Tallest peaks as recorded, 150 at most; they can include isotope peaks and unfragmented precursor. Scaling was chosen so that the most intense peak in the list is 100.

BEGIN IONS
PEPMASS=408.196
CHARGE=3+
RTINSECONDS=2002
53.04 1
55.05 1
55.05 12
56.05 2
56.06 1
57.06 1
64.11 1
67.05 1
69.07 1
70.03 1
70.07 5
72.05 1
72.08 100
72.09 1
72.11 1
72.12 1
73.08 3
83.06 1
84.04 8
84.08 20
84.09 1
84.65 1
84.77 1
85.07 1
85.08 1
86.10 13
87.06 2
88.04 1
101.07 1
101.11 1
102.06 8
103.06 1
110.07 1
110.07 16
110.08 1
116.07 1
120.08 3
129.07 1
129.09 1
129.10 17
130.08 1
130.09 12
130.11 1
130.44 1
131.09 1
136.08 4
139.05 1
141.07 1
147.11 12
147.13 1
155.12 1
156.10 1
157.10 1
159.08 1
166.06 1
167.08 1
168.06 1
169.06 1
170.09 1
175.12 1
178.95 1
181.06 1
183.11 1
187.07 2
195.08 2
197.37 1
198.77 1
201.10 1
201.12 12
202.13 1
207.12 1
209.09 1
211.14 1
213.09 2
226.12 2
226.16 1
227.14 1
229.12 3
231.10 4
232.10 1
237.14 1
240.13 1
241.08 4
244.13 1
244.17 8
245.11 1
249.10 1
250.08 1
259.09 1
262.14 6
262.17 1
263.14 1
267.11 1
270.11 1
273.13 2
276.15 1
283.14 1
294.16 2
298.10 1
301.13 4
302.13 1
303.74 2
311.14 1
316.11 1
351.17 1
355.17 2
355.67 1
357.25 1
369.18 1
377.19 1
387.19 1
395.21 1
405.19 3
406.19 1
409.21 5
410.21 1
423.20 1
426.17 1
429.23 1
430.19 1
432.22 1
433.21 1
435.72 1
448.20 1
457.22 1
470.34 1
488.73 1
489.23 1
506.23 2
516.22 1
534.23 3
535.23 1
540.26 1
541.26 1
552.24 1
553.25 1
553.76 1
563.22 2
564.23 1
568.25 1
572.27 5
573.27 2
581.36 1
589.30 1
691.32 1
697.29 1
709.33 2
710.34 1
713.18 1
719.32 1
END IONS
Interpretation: VEEGVHYFDK
Confidence: very strong
Mods: none; Formula: C56H79N13O18; Calculated mass: 1221.5666 Da; Bond coverage: 6 of 9; Neutral mass: 1221.566 Da; Stretches of unproven order: V1-E2, G4-V5, Y7-F8
Assigned peaks:
147.11	y1
262.14	y2
572.27	y4
709.33	y5
355.17	y5(2+)
433.21	y7(2+)
229.12	b2
129.10	y1-H2O
130.09	y1-NH3
244.13	y2-H2O
245.11	y2-NH3
691.32	y5-H2O
488.73	y8-H2O(2+)
553.25	y9-H2O(2+)
201.12	a2
157.10	int GV
159.08	int EG-CO
169.06	int EG-H2O
187.07	int EG
231.10	int EE-CO
237.14	int VH
241.08	int EE-H2O
259.09	int EE
273.13	int HY-CO
283.14	int YF-CO
294.16	int GVH
298.10	int EEG-H2O
301.13	int HY
311.14	int YF
316.11	int EEG
423.20	int EGVH
426.17	int YFD
448.20	int HYF
457.22	int GVHY
563.22	int HYFD
72.08	imm(V)
84.04	imm(E-H2O)
84.08	imm(K-NH3)
88.04	imm(D)
101.11	imm(K)
102.06	imm(E)
110.07	imm(H)
120.08	imm(F)
136.08	imm(Y)
103.06	imm(E) isotope
130.11	y1-H2O isotope
131.09	y1-NH3 isotope
202.13	a2 isotope
232.10	int EE-CO isotope
263.14	y2 isotope
302.13	int HY isotope
355.67	y5(2+) isotope
553.76	y9-H2O(2+) isotope
564.23	int HYFD isotope
573.27	y4 isotope

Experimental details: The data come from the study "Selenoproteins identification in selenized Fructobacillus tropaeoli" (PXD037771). The biological material was derived from Fructobacillus tropaeoli. Experimental condition: strain: CRL 2034; material: cell-free extract; medium: MRSf; time: 24 h growth; extract: size-exclusion chromatography selenium peak fraction, trypsin digest. Cleaved with trypsin. Mass spectrometer: Q Exactive HF. Fragmentation method: HCD.